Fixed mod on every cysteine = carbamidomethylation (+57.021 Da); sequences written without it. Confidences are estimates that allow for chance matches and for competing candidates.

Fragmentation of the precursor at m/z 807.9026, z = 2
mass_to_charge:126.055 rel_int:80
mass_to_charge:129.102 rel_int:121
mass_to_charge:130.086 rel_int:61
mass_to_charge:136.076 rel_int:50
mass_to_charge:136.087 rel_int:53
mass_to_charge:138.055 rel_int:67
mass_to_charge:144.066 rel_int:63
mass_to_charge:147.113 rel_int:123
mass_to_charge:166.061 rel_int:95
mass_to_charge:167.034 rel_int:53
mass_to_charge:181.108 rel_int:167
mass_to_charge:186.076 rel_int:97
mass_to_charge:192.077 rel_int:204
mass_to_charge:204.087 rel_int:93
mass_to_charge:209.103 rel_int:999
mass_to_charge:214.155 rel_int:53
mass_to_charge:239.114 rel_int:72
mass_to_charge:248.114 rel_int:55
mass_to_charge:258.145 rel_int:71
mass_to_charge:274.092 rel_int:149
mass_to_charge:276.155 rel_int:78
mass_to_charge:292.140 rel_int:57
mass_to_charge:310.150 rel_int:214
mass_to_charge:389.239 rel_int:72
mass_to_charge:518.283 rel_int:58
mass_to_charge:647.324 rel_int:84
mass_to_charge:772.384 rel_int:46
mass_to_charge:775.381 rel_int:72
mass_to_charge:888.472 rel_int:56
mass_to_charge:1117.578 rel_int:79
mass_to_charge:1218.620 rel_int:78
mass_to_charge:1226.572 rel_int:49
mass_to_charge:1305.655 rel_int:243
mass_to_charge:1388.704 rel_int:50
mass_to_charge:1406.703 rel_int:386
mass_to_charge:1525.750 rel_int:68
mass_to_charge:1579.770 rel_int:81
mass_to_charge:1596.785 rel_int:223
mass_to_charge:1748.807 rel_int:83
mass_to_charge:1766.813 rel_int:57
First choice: AHTSTTQLQEELEK
Assignment confidence: very strong
Next best: none close
Modified residues: none
Mass error: +0.6 ppm
Protein match: SEC23-interacting protein (Sec23ip, Q6NZC7)
Protein positions: 889-902
Neutral mass: 1613.791 Da
Annotated peaks: 129.102 (y1-H2O), 130.086 (y1-NH3), 147.113 (y1), 181.108 (a2), 209.103 (b2), 239.114 (internal HT), 258.145 (y2-H2O), 276.155 (y2), 292.140 (b3-H2O), 310.150 (b3), 389.239 (y3), 518.283 (y4), 647.324 (y5), 772.384 (y13 2+), 775.381 (y6), 888.472 (y7), 1117.578 (y9), 1218.620 (y10), 1226.572 (b11), 1305.655 (y11), 1406.703 (y12), 1525.750 (y13-H2O)

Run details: The biological source of the sample is Mus musculus. The sample: strain: NOD; material: pancreatic islets. Peptides were produced with trypsin as the protease. MS/MS acquired on timsTOF. Note that fragments of known charge are reported as if singly charged.